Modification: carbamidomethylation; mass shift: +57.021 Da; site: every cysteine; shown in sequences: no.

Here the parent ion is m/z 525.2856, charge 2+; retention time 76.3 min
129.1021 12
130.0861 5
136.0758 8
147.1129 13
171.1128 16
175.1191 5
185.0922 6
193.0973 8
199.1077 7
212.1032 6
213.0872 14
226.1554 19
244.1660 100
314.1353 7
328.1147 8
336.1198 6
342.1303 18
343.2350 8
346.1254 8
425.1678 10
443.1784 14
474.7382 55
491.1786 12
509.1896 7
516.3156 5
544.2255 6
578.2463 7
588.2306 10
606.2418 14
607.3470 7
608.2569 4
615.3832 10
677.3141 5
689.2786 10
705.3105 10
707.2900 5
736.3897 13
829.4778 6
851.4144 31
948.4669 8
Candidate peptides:
  GYDVVILDR (confidence 90%)
PTMs: none; Elemental formula: C47H76N12O15; Explained intensity: 9%; Precursor neutral mass: 1048.557 Da; Order taken from the database: G1-Y2, I6-D8
Peak identities: {"y1": 175.1191, "y4": 516.3156, "y5": 615.3832, "y7": 829.4778, "b3": 336.1198, "a2": 193.0973, "imm(Y)": 136.0758}

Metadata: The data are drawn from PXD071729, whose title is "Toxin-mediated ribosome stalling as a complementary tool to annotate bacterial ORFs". Sample source (organism): Mycobacterium tuberculosis H37Rv. Digest: trypsin. Mass spectrometer used: Orbitrap Eclipse.